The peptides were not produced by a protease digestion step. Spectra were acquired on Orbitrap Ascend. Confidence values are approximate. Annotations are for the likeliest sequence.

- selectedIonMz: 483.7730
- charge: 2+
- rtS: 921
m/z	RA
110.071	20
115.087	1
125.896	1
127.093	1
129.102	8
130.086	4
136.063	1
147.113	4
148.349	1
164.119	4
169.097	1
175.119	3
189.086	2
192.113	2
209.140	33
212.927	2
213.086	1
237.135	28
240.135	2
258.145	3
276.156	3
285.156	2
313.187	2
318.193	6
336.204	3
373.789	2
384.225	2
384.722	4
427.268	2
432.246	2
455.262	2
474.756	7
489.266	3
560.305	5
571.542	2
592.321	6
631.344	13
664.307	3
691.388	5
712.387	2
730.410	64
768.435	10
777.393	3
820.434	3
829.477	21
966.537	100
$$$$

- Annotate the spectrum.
  y1 +K at 147.113, y2 +E at 276.156, y4 +GV at 432.246, y5 +G at 489.266, y6 +A at 560.305, y7 +A at 631.344, y8 +V at 730.410, y9 +V at 829.477, b2 +HV at 237.135, b3 +V at 336.204, b7 at 592.321, b8 +V at 691.388, b9 +E at 820.434, y1-H2O at 129.102, y1-NH3 at 130.086, y2-H2O at 258.145, b3-H2O at 318.193, a2 at 209.140, p at 966.537, int AGGV at 285.156, immonium H at 110.071

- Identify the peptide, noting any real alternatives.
  HVVAAGGVEK
Conf.: firm, 99%

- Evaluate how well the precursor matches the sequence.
  The error is +2.1 ppm, given a calculated m/z of 483.7720.

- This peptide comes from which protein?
  Nicotinate-nucleotide pyrophosphorylase [carboxylating] (QPRT, Q15274), residues 174 to 183.

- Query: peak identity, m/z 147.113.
  For m/z 147.113, the assignment is y1: the last residue (K), charge 1+.